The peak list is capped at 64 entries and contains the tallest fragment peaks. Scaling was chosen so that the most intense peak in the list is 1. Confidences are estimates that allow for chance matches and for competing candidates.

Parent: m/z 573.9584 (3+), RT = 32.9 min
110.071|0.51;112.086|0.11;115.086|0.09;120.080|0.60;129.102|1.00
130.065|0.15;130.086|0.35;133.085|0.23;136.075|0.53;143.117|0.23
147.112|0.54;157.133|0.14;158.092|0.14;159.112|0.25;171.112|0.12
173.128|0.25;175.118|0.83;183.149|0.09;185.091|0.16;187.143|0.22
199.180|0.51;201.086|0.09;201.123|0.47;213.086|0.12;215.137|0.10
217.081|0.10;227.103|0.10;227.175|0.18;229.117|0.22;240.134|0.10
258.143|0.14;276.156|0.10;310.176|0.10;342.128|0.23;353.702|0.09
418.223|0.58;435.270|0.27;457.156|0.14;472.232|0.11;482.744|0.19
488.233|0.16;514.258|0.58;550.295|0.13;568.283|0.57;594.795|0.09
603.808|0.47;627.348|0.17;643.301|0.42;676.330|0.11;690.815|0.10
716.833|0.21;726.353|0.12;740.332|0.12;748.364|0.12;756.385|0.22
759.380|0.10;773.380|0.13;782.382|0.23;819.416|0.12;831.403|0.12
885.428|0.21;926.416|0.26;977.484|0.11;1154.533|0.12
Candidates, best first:
1) RIEDLEEERDFLR, 0.99
Modifications: none
Calculated mass: 1718.8588 Da
Intensity explained: 40%
Bonds covered: 10 of 12
Neutral mass: 1718.853 Da
Order not shown by the fragments: I2-D4
Explained peaks: 112.086 [Imm-R-NH3], 120.080 [Imm-F], 158.092 [y1-NH3], 175.118 [y1], 353.702 [y5(2+)], 418.223 [y6(2+)], 435.270 [y3], 482.744 [y7(2+)], 514.258 [b4], 550.295 [y4], 568.283 [parent-NH3(3+)], 603.808 [y9(2+)], 627.348 [b5], 643.301 [b10(2+)], 716.833 [b11(2+)], 756.385 [b6], 773.380 [b12(2+)], 782.382 [y12(2+)], 885.428 [b7]

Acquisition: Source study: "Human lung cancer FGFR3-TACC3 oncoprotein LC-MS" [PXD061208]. Source organism: Homo sapiens. Experimental condition: strain: A549; material: cell lysate immunoprecipitate; genotype: FGFR3 overexpression; extract: anti-FLAG immunoprecipitation. Digestion enzyme: trypsin. Instrument used: Orbitrap Exploris 480. Fragmentation used: HCD.